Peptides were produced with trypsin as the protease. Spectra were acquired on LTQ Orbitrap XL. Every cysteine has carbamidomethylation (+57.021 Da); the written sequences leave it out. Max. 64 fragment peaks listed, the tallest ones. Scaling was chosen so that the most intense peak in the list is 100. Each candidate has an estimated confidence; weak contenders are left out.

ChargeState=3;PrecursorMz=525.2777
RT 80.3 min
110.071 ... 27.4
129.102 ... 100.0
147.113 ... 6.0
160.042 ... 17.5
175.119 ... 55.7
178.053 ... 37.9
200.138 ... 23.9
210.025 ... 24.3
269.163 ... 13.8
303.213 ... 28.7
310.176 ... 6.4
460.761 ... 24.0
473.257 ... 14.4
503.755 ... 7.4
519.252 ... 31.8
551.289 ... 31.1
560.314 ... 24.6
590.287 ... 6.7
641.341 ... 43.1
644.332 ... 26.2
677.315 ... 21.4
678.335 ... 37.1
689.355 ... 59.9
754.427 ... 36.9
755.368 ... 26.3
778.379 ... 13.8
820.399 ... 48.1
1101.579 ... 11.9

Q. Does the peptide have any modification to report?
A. No, none.

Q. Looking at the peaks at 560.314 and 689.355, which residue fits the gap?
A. Spacing 129.041 -> glutamate (E), residue mass 129.043.

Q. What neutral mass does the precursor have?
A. 1572.811 Da, the result of (m/z minus 1.00728) times 3.

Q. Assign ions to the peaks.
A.
| m/z | ion |
|---|---|
| 175.119 | y1 +R |
| 303.213 | y2 +K |
| 560.314 | y4 +QE |
| 689.355 | y5 +E |
| 820.399 | y6 +M |
| 1101.579 | y9 +PAL |
| 551.289 | y9(2+) |
| 473.257 | b4 |
| 641.341 | b6 +PA |
| 754.427 | b7 +L |

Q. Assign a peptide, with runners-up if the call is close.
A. KLCAPALMEQEKR (confidence 0.99)

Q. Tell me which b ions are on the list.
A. b4, b6 and b7.

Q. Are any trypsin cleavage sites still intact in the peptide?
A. Uncut after K1 and K12; total 2.

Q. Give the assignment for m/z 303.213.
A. Identity of m/z 303.213: y2 - the last 2 residues (KR), charge 1+.

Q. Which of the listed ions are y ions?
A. y1, y2, y4, y5, y6 and y9.